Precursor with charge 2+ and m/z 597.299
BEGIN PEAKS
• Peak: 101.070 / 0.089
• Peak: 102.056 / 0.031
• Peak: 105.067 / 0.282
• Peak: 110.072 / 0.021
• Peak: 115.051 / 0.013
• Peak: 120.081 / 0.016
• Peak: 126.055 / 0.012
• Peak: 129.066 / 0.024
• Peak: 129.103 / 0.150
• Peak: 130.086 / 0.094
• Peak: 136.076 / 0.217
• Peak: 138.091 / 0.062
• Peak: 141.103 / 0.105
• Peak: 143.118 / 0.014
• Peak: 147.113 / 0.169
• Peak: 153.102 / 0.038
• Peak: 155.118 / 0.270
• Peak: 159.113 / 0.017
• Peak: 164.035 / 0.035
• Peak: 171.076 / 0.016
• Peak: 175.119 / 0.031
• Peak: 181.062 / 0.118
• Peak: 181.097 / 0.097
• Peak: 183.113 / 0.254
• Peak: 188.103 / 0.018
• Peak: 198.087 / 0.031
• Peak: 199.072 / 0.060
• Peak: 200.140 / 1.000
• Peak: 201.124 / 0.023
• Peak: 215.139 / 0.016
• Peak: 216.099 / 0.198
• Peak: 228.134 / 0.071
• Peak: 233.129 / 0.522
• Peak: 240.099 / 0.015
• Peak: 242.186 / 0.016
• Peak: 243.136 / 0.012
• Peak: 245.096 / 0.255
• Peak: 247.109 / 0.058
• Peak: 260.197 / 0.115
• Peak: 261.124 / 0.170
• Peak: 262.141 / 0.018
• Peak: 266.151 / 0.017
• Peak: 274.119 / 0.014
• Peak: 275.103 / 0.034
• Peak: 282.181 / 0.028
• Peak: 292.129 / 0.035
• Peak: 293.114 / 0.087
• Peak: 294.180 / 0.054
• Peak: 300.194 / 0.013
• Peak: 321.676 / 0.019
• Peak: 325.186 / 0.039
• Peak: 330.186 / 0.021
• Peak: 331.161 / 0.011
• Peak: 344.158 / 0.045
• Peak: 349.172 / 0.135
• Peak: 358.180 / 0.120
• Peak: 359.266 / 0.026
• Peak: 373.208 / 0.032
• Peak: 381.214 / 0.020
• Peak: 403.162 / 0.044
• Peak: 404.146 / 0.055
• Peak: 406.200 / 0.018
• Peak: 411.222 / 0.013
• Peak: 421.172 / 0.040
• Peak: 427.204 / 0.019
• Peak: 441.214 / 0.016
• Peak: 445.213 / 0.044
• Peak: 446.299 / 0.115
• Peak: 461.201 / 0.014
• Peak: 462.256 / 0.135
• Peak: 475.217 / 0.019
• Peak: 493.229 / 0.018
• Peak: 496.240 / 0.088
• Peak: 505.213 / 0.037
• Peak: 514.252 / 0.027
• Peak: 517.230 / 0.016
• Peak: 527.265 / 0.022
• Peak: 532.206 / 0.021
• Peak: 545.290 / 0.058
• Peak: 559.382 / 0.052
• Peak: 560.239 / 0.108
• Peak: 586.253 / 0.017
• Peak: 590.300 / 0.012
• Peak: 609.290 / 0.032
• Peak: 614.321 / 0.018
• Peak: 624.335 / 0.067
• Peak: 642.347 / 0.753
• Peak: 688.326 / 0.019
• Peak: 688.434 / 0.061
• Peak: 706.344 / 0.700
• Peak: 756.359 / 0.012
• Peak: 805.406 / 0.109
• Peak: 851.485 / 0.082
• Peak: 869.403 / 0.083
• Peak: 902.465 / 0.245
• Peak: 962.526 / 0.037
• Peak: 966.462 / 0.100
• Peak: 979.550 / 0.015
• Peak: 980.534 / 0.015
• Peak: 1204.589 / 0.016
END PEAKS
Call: NLPYPM(+15.99)ISDK
Confidence: high
Chemical formula: C53H84N12O17S
Theoretical neutral mass: 1192.5798 Da
Bond coverage: 8 of 9
Order not fixed by the main ion series: N1-L2
Marked peaks: 200.14 a2; 642.35 y6-CH4SO; 706.34 y6; 902.47 y8-CH4SO; 136.08 imm. Y; 147.11 y1; 129.10 y1-H2O; 349.17 y3; 462.26 y4; 358.18 PM(+15.99)I internal; 805.41 y7-CH4SO; 560.24 PM(+15.99)ISD internal; 966.46 y8; 130.09 y1-NH3; 869.40 y7; 228.13 b2; 545.29 y5-CH4SO; 445.21 PM(+15.99)IS internal; 325.19 b3; 505.21 PYPM(+15.99) internal; 609.29 y5; 475.22 y8-NH3++; 688.33 y6-H2O; 262.14 y2; 331.16 y3-H2O
Likely also present: SQQYEISVLK (2+, m/z 597.82): 216.10 b2; 260.20 y2; 344.16 b3; 359.27 y3; 446.30 y4; 559.38 y5; 851.49 y7; 979.55 y8

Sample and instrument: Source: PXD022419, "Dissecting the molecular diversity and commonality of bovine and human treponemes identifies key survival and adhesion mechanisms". Sample conditions: material: cell pellet. Digestion: trypsin. These spectra were measured on Q Exactive.